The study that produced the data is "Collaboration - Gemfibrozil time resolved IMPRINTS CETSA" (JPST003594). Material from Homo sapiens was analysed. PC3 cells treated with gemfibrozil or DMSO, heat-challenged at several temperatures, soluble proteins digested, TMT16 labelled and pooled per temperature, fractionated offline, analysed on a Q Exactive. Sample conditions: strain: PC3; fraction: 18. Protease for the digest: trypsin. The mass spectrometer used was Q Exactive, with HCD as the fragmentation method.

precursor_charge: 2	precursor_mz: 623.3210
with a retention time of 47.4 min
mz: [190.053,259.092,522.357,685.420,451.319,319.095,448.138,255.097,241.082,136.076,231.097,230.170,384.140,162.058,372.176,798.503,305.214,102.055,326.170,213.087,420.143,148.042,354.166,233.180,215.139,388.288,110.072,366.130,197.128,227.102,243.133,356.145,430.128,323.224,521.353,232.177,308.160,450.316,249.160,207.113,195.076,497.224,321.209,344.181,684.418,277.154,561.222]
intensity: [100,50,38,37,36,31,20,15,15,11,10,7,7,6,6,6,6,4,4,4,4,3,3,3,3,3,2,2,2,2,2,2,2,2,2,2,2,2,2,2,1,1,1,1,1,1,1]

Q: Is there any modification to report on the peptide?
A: Yes, modified as follows: acetylation on the N-terminus, oxidation on M1 and a TMTpro tag on K7.

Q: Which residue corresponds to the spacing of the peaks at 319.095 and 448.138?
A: The residue matching the gap of 129.043 is glutamate (E), residue mass 129.043.

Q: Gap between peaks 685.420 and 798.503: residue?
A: Gap of 113.083 observed, consistent with residue mass 113.084 for leucine or isoleucine (L/I).

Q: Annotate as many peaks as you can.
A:
451.319  y1
522.357  y2
685.420  y3
798.503  y4
190.053  b1
319.095  b2
448.138  b3
561.222  b4
255.097  b2-CH4SO
384.140  b3-CH4SO
430.128  b3-H2O
497.224  b4-CH4SO
162.058  a1
420.143  a3
215.139  int. EI-CO
231.097  int. EE-CO
241.082  int. EE-H2O
243.133  int. EI
249.160  int. IY-CO
259.092  int. EE
277.154  int. IY
354.166  int. EEI-H2O
372.176  int. EEI
102.055  imm E
136.076  imm Y
305.214  cleaved tag

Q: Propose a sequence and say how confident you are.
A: [Acetyl]-M[Oxidation]EEIYAK[TMTpro] (near certain, 99%)

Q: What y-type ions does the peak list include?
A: y1, y2, y3 and y4.

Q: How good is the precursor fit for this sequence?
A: The expected m/z is 623.3214, making the error -0.7 ppm.